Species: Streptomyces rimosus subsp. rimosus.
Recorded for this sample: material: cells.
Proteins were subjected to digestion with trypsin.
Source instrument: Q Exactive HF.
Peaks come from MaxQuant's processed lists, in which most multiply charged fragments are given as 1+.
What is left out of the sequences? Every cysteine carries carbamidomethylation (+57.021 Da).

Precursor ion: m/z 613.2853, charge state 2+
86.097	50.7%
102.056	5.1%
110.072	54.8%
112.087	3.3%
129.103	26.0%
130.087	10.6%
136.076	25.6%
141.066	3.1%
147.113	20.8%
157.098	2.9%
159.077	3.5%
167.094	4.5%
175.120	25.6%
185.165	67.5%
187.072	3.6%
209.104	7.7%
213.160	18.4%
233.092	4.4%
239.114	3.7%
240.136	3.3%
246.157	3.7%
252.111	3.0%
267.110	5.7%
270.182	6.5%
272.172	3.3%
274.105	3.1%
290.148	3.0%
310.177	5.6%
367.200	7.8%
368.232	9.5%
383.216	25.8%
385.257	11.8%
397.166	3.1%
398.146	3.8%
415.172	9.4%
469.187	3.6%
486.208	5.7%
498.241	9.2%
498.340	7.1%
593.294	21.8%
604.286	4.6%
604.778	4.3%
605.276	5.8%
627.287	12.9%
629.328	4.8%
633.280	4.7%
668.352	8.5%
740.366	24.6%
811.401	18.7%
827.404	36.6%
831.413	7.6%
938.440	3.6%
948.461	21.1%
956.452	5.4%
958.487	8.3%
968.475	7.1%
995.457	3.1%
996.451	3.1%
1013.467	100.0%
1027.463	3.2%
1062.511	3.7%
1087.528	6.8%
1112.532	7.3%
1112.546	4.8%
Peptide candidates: {"YNHAFPEGYK": "99%"}
Modified residues: none
Elemental formula: C58H76N14O16
Calculated monoisotopic mass: 1224.5564 Da
Share of listed intensity explained: 36%
Bond coverage: 8 of 9
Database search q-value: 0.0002
Protein: NAD-specific glutamate dehydrogenase (gdhB2, A0ABY3Z564)
Location: 563-572
Taxon: Streptomyces rimosus
Peak annotations:
86.097	50.7% <?>
102.056	5.1% <immonium E>
110.072	54.8% <immonium H>
112.087	3.3% <?>
129.103	26.0% <y1-H2O>
130.087	10.6% <y1-NH3>
136.076	25.6% <immonium Y>
141.066	3.1% <?>
147.113	20.8% <y1>
157.098	2.9% <?>
159.077	3.5% <?>
167.094	4.5% <?>
175.120	25.6% <?>
185.165	67.5% <?>
187.072	3.6% <?>
209.104	7.7% <?>
213.160	18.4% <?>
233.092	4.4% <?>
239.114	3.7% <?>
240.136	3.3% <?>
246.157	3.7% <?>
252.111	3.0% <?>
267.110	5.7% <?>
270.182	6.5% <?>
272.172	3.3% <?>
274.105	3.1% <?>
290.148	3.0% <?>
310.177	5.6% <y2>
367.200	7.8% <y3>
368.232	9.5% <?>
383.216	25.8% <?>
385.257	11.8% <?>
397.166	3.1% <b3-H2O>
398.146	3.8% <b3-NH3>
415.172	9.4% <b3>
469.187	3.6% <b4-NH3>
486.208	5.7% <b4>
498.241	9.2% <?>
498.340	7.1% <?>
593.294	21.8% <y5>
604.286	4.6% <precursor-H2O^2+>
604.778	4.3% <precursor-NH3^2+>
605.276	5.8% <precursor-NH3^2+ isotope>
627.287	12.9% <?>
629.328	4.8% <?>
633.280	4.7% <b5>
668.352	8.5% <?>
740.366	24.6% <y6>
811.401	18.7% <y7>
827.404	36.6% <?>
831.413	7.6% <?>
938.440	3.6% <?>
948.461	21.1% <y8>
956.452	5.4% <?>
958.487	8.3% <?>
968.475	7.1% <?>
995.457	3.1% <?>
996.451	3.1% <?>
1013.467	100.0% <?>
1027.463	3.2% <?>
1062.511	3.7% <y9>
1087.528	6.8% <?>
1112.532	7.3% <?>
1112.546	4.8% <?>